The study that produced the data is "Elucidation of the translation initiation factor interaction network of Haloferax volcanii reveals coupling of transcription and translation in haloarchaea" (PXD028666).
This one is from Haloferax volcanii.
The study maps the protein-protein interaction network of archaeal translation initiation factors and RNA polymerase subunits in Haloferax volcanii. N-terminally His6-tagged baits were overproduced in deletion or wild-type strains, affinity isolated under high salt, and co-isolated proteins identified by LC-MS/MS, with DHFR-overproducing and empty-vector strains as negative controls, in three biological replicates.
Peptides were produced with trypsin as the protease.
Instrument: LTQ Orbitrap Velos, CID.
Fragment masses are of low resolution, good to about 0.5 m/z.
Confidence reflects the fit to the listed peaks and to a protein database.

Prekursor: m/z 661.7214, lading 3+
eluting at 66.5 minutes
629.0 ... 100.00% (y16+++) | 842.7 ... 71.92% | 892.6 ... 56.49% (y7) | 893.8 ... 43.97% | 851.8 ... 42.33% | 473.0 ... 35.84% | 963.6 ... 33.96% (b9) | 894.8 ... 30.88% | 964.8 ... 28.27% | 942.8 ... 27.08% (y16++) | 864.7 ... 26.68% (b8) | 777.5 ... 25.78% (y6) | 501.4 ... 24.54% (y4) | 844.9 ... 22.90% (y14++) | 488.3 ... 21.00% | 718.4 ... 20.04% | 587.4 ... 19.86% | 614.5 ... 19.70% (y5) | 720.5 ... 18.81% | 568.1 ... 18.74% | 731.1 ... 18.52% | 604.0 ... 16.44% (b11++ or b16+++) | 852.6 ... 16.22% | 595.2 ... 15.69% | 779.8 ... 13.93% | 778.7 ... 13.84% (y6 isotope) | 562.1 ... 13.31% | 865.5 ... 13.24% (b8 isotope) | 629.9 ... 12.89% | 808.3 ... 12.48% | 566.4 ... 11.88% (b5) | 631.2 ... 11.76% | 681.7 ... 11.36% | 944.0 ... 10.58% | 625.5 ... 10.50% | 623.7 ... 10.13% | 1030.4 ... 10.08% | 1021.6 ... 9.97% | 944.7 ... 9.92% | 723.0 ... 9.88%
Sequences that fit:
* VPVNRVQAVKDYIVVQR: very strong, 99%
Molecular formula: C89H151N27O24; Calculated mass: 1982.1425 Da; Error: -0.1 ppm; Share of listed intensity explained: 42%; From protein: PRC-barrel domain-containing protein (FQA18_03100, A0A558GE89); Organism: Haloferax volcanii; Measured neutral mass: 1982.142 Da; Residues the ladder does not order: P2-V3, N4-R5, V6-A8, V14-R17